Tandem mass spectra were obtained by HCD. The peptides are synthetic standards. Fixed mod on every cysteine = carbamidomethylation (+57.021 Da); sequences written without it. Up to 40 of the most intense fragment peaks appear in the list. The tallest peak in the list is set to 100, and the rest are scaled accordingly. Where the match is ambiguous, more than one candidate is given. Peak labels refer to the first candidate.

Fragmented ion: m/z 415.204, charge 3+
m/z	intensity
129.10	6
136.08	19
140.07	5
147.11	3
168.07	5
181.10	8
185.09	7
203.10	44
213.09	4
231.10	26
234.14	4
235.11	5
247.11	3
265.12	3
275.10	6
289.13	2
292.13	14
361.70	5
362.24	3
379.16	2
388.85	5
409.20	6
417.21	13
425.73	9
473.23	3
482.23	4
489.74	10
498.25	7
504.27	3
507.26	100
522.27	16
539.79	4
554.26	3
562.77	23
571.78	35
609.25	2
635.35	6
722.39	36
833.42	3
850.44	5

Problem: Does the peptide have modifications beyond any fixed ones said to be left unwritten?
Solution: No, there is none to report.

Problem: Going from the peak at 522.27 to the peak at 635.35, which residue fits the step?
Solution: The residue matching the gap of 113.08 is leucine or isoleucine (L/I), residue mass 113.08.

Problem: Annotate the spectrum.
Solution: 147.11 y1 +K, 234.14 y2 +S, 362.24 y3 +K, 522.27 y4 +C, 635.35 y5 +L, 722.39 y6 +S, 361.70 y6^2, 850.44 y7 +Q, 425.73 y7^2, 507.26 y8^2 +Y, 571.78 y9^2 +E, 231.10 b2 +TE, 609.25 b5 +YQS, 129.10 y1-H2O, 833.42 y7-NH3, 417.21 y7-NH3^2, 498.25 y8-H2O^2, 562.77 y9-H2O^2, 213.09 b2-H2O, 203.10 a2, 409.20 p-H2O^3, 289.13 int(CK), 292.13 int(YQ), 379.16 int(YQS), 136.08 Imm-Y

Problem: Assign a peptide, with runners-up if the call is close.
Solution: TEYQSLCKSK
Confidence: firm

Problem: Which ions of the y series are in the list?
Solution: y1, y2, y3, y4, y5, y6, y7, y8 and y9.

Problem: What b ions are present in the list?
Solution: b2 and b5.

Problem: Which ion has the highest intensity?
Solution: The peak at m/z 507.26 belongs to y8^2, i.e. the last 8 residues (YQSLCKSK), charge 2+.

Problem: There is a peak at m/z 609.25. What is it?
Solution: The peak at m/z 609.25 comes from b5, that is, the first 5 residues (TEYQS), charge 1+.